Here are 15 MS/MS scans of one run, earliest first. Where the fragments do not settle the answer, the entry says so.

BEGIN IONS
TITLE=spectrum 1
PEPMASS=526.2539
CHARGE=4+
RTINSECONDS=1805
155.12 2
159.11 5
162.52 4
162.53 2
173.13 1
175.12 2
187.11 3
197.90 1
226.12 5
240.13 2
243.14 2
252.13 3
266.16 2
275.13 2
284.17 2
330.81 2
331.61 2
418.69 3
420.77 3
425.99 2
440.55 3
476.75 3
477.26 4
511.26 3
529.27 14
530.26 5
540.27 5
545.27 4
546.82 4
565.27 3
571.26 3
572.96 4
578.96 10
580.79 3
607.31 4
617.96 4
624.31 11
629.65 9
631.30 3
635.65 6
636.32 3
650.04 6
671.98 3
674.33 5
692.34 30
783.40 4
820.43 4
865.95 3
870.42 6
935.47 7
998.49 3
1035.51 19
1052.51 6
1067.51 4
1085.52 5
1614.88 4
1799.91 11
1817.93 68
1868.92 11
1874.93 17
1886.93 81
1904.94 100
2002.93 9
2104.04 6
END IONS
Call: VST[Phospho]VDRLTDTNKYTGSHK
How sure: tentative
Lower-ranked matches: VSTVDRLT[Phospho]DTNKYTGSHK (doubtful); VS[Phospho]TVDRLTDTNKYTGSHK (doubtful)
The site of the modification is ambiguous.
Measured neutral mass: 2100.986 Da
Annotation (first sequence): 284.17 is y2, 529.27 is y5, 692.34 is y6, 820.43 is y7, 1035.51 is y9, 578.96 is y15(3+), 2002.93 is y17, 187.11 is b2, 266.16 is y2-H2O, 511.26 is y5-H2O, 674.33 is y6-H2O, 1817.93 is y16-H3PO4, 1904.94 is y17-H3PO4, 159.11 is a2

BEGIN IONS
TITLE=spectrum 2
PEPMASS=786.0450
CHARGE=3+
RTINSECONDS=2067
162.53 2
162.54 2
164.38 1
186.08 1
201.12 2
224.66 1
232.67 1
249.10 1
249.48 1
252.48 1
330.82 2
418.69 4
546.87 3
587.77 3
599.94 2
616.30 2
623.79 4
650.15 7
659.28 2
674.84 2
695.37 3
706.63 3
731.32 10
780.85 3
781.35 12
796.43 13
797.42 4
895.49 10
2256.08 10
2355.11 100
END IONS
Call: not identified
Measured neutral mass: 2355.113 Da

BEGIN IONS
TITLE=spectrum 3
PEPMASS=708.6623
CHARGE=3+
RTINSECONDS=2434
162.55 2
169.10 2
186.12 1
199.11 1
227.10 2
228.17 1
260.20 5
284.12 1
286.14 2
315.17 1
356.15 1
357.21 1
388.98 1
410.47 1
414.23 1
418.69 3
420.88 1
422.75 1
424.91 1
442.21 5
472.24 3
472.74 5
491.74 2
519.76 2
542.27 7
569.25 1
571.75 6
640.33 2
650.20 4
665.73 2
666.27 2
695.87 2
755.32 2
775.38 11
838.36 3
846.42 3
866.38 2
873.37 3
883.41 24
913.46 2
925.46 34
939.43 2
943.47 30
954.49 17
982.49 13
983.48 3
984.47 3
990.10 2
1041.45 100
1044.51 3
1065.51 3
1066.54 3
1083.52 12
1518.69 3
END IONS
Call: no peptide assigned
Measured neutral mass: 2122.965 Da

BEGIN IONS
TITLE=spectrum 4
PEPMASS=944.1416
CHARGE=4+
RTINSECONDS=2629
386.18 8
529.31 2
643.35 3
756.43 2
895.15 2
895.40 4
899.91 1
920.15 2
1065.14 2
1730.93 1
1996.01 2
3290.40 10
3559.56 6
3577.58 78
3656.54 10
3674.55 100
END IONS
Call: GGRDPGHYS[Phospho]EDEDS[Phospho]DTEEYREAKPHINPVTGR
How sure: doubtful
Lower-ranked matches: GGRDPGHYS[Phospho]EDEDSDT[Phospho]EEYREAKPHINPVTGR (doubtful); GGRDPGHY[Phospho]S[Phospho]EDEDSDTEEYREAKPHINPVTGR (doubtful); GGRDPGHYS[Phospho]EDEDSDTEEY[Phospho]REAKPHINPVTGR (doubtful)
The site of the modification is ambiguous.
Measured neutral mass: 3772.537 Da
Annotation (first sequence): 529.31 is y5, 643.35 is y6, 756.43 is y7, 386.18 is b4, 3290.40 is y28-H3PO4

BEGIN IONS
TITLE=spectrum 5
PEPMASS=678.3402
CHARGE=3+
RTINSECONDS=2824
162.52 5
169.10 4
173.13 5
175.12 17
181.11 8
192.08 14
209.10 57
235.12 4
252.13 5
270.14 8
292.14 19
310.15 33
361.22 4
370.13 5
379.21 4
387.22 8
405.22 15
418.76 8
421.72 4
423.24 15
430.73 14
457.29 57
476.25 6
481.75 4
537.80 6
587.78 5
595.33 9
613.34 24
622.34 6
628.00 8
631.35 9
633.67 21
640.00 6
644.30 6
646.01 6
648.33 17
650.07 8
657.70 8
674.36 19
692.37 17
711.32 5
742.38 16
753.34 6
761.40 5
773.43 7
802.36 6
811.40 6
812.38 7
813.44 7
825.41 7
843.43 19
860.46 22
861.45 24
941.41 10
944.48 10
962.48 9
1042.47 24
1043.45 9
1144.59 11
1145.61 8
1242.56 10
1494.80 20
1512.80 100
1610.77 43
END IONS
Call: AHTLPATVSLTTESS[Phospho]PGKR
How sure: leaning
Lower-ranked matches: AHTLPATVS[Phospho]LTTESSPGKR (doubtful); AHTLPATVSLTTES[Phospho]SPGKR (doubtful)
The site of the modification is ambiguous.
Measured neutral mass: 2031.999 Da
Annotation (first sequence): 175.12 is y1, 457.29 is y4, 711.32 is y6, 941.41 is y8, 1042.47 is y9, 1242.56 is y11, 1610.77 is y15, 209.10 is b2, 310.15 is b3, 423.24 is b4, 692.37 is b7, 613.34 is y6-H3PO4, 742.38 is y7-H3PO4, 843.43 is y8-H3PO4, 944.48 is y9-H3PO4, 1144.59 is y11-H3PO4, 622.34 is y12-H3PO4(2+), 1512.80 is y15-H3PO4, 813.44 is y16-H3PO4(2+), 292.14 is b3-H2O, 405.22 is b4-H2O, 674.36 is b7-H2O, 773.43 is b8-H2O, 387.22 is b8-H2O(2+), 860.46 is b9-H2O, 430.73 is b9-H2O(2+), 537.80 is b11-H2O(2+), 181.11 is a2, 169.10 is PA internal, 252.13 is PAT-H2O internal, 270.14 is PAT internal

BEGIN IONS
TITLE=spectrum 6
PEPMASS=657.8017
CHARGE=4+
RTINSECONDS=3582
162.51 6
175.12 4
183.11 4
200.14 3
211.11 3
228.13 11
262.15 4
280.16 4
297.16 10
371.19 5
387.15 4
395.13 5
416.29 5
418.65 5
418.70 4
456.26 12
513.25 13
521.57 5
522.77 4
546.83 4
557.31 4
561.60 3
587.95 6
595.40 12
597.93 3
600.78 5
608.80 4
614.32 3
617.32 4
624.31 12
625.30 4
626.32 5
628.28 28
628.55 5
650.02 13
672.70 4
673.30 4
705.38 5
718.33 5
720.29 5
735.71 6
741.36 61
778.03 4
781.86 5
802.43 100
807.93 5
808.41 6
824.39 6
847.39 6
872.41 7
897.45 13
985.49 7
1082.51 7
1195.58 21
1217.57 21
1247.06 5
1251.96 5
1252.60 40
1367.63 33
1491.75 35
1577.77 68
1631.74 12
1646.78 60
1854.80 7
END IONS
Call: no reliable match
Measured neutral mass: 2627.178 Da

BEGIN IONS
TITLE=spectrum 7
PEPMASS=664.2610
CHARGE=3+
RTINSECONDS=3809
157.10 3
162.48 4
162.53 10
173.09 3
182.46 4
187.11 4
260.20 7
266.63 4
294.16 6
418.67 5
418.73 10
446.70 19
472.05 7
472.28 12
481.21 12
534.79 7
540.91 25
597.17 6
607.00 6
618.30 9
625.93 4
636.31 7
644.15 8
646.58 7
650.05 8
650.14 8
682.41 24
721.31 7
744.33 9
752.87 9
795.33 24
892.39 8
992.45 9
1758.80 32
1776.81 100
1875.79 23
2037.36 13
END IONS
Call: VGHSVSS[Phospho]PTS[Phospho]PC[Carbamidomethyl]EDMIK
How sure: tentative
Lower-ranked matches: VGHSVS[Phospho]SPTS[Phospho]PC[Carbamidomethyl]EDMIK (doubtful); VGHS[Phospho]VSSPTS[Phospho]PC[Carbamidomethyl]EDMIK (doubtful)
The site of the modification is ambiguous.
Measured neutral mass: 1989.761 Da
Annotation (first sequence): 260.20 is y2, 795.33 is y6, 892.39 is y7, 446.70 is y7(2+), 157.10 is b2, 294.16 is b3, 481.21 is y8-H3PO4(2+), 636.31 is b7-H3PO4

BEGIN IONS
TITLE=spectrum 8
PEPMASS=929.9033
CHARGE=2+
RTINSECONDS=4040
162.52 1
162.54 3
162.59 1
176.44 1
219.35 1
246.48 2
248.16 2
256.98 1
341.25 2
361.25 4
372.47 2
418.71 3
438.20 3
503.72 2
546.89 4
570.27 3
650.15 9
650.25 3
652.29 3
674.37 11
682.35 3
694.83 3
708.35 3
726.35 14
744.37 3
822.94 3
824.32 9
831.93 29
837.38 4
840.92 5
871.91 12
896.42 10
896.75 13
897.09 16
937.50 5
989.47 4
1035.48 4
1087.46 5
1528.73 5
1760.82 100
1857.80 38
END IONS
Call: GISDQRS[Phospho]PPS[Phospho]PSELTK
How sure: fairly confident
Explained intensity: 16%
Bond coverage: 4 of 15
Measured neutral mass: 1857.792 Da
Annotation: 248.16 is y2, 361.25 is y3, 674.37 is y6, 1035.48 is y9, 824.32 is b7, 937.50 is y9-H3PO4, 694.83 is y12-H3PO4(2+), 726.35 is b7-H3PO4, 1087.46 is b10-H3PO4

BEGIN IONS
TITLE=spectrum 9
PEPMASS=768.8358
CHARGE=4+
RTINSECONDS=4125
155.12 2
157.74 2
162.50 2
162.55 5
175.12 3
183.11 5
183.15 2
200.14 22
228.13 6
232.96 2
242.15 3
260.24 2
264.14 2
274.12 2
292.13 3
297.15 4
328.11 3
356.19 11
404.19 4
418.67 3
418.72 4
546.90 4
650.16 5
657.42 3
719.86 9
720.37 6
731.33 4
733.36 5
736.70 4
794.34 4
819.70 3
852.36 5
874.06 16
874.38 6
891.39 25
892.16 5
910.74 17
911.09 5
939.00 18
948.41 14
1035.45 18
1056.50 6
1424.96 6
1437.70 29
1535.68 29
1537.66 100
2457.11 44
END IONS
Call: NLQYPDDS[Phospho]DDEKKPAQISGPGGFEGGDR
How sure: leaning
Lower-ranked matches: NLQY[Phospho]PDDSDDEKKPAQISGPGGFEGGDR (doubtful)
The site of the modification is ambiguous.
Measured neutral mass: 3071.314 Da
Annotation (first sequence): 175.12 is y1, 404.19 is y4, 794.34 is y8, 891.39 is y9, 948.41 is y10, 1035.45 is y11, 228.13 is b2, 356.19 is b3, 731.33 is b6, 874.38 is y9-NH3, 200.14 is a2, 297.15 is PAQ internal, 328.11 is PDD internal

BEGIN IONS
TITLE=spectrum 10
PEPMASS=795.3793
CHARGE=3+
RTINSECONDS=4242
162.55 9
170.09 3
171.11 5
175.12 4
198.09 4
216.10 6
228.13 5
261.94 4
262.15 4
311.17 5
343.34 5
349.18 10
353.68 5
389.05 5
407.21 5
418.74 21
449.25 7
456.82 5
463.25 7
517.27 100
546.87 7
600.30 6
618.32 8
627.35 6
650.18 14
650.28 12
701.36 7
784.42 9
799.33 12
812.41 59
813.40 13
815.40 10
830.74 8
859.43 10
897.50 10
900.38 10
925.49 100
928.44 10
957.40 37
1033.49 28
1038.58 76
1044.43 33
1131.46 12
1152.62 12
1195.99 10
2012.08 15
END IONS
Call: VAAHTANFLLNTSSGTTT[Phospho]PASSR
How sure: leaning
Lower-ranked matches: VAAHTANFLLNTSSGTT[Phospho]TPASSR (doubtful)
The site of the modification is ambiguous.
Measured neutral mass: 2383.116 Da
Annotation (first sequence): 175.12 is y1, 262.15 is y2, 349.18 is y3, 517.27 is y5, 799.33 is y7, 900.38 is y8, 957.40 is y9, 1044.43 is y10, 1131.46 is y11, 171.11 is b2, 812.41 is b8, 925.49 is b9, 463.25 is b9(2+), 1038.58 is b10, 1152.62 is b11, 627.35 is b12(2+), 600.30 is y6-H3PO4, 701.36 is y7-H3PO4, 859.43 is y9-H3PO4, 1033.49 is y11-H3PO4, 618.32 is b12-H2O(2+), 198.09 is NT-H2O internal, 216.10 is NT internal, 228.13 is LN internal

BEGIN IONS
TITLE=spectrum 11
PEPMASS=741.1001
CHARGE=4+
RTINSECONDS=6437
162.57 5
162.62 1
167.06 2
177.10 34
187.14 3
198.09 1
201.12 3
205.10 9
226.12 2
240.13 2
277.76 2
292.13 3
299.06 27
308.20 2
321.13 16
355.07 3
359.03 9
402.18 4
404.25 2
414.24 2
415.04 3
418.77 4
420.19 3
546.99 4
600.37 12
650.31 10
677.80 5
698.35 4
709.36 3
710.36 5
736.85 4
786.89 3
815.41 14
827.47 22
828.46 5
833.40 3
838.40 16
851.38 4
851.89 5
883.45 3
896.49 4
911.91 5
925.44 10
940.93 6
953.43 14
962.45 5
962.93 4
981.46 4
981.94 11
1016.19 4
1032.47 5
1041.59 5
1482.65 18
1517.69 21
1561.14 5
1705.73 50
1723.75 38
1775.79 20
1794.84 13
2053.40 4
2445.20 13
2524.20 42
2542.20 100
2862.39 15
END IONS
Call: GFSGAPPLTATSVEEAGT[Phospho]VALSAS[Phospho]PVKEK
How sure: tentative
Lower-ranked matches: GFSGAPPLTATS[Phospho]VEEAGTVALSAS[Phospho]PVKEK (doubtful)
The site of the modification is ambiguous.
Measured neutral mass: 2960.371 Da
Annotation (first sequence): 404.25 is y3, 600.37 is y5, 838.40 is y7, 925.44 is y8, 1517.69 is y14, 1775.79 is y16, 981.46 is y18(2+), 2445.20 is y23, 2542.20 is y24, 205.10 is b2, 292.13 is b3, 420.19 is b5, 827.47 is y8-H3PO4, 414.24 is y8-H3PO4(2+), 710.36 is y14-H3PO4(2+), 2524.20 is y24-H2O, 402.18 is b5-H2O, 709.36 is b8-H2O, 177.10 is a2, 736.85 is prec-NH3(4+), 201.12 is LS internal, 226.12 is GAP internal, 308.20 is PPL internal

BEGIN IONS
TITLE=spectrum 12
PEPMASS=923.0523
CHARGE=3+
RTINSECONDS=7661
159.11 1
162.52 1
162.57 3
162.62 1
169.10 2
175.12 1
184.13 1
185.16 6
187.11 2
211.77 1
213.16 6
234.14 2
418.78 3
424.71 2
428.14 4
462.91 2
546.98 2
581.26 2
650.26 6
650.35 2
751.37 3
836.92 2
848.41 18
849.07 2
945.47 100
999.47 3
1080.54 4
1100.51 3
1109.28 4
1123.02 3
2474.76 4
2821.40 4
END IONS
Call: no peptide assigned
Measured neutral mass: 2766.135 Da

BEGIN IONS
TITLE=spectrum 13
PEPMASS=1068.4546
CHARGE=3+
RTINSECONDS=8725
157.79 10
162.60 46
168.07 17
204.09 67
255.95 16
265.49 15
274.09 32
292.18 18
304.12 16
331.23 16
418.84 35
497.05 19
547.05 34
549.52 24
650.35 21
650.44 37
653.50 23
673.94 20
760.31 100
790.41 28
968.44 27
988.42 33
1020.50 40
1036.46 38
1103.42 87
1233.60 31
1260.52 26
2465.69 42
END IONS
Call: SREEEEPMDINFGS[Phospho]PGDNSLEGMEAAIAK
How sure: tentative
Lower-ranked matches: SREEEEPMDINFGSPGDNS[Phospho]LEGMEAAIAK (doubtful)
The site of the modification is ambiguous.
Measured neutral mass: 3202.342 Da
Annotation (first sequence): 331.23 is y3, 790.41 is y8, 1233.60 is y12, 760.31 is b6, 1103.42 is b9

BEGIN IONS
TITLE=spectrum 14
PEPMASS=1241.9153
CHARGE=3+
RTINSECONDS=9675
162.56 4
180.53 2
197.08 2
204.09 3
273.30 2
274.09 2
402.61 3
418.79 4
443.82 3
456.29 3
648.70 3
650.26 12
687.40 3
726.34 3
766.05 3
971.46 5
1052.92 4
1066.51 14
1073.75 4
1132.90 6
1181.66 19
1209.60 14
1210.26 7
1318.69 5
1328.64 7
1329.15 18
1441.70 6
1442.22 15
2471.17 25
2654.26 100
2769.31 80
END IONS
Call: TELS[Phospho]PSFINPSPLEYFMNEEHPLEEEKPLAR
How sure: tentative
Lower-ranked matches: T[Phospho]ELSPSFINPSPLEYFMNEEHPLEEEKPLAR (doubtful); TELSPS[Phospho]FINPSPLEYFMNEEHPLEEEKPLAR (doubtful)
The site of the modification is ambiguous.
Measured neutral mass: 3722.724 Da
Annotation (first sequence): 456.29 is y4, 1181.66 is y10, 1318.69 is y11, 1066.51 is y17(2+), 2471.17 is y20, 2769.31 is y23, 1441.70 is y24(2+), 1442.22 is y24(2+) iso1

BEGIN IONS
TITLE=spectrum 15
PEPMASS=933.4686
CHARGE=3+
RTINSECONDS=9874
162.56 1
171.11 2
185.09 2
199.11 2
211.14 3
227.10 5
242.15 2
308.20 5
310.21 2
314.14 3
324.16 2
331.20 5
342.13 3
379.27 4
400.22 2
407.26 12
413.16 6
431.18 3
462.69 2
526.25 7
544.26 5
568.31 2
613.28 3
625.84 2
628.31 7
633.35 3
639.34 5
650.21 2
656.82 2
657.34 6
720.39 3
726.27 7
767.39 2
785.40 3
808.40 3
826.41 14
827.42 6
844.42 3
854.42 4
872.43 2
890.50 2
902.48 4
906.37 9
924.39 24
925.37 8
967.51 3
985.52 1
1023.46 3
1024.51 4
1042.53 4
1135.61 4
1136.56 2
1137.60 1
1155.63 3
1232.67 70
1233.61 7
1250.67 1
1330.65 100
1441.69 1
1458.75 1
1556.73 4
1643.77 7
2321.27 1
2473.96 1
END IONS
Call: ETEALLQSIGISPEPPLVPTPMS[Phospho]PSK
How sure: confident
Explained intensity: 86%
Bond coverage: 15 of 25
Measured neutral mass: 2797.384 Da
Annotation: 331.20 is y3, 924.39 is y8, 462.69 is y8(2+), 1023.46 is y9, 1136.56 is y10, 1233.61 is y11, 1330.65 is y12, 1556.73 is y14, 1643.77 is y15, 431.18 is b4, 544.26 is b5, 657.34 is b6, 785.40 is b7, 872.43 is b8, 985.52 is b9, 1042.53 is b10, 1155.63 is b11, 400.22 is y4-H3PO4, 628.31 is y6-H3PO4, 826.41 is y8-H3PO4, 906.37 is y8-H2O, 1135.61 is y11-H3PO4, 568.31 is y11-H3PO4(2+), 1232.67 is y12-H3PO4, 656.82 is y12-H2O(2+), 1441.69 is y13-H2O, 1458.75 is y14-H3PO4, 342.13 is b3-H2O, 413.16 is b4-H2O, 526.25 is b5-H2O, 639.34 is b6-H2O, 767.39 is b7-H2O, 854.42 is b8-H2O, 967.51 is b9-H2O, 1137.60 is b11-H2O, 171.11 is IG internal, 185.09 is SP internal, 199.11 is PT internal, 211.14 is PL internal, 227.10 is PE internal, 242.15 is LQ internal, 308.20 is PPL internal, 310.21 is PLV internal, 314.14 is SPE internal, 324.16 is PEP internal, 407.26 is PPLV internal

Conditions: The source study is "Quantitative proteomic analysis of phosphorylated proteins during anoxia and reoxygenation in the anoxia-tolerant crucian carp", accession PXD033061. The sample comes from Carassius carassius. Sample details: material: brain; extract: phosphopeptides (TiO2 enrichment). Protease used: trypsin. Measured on Q Exactive.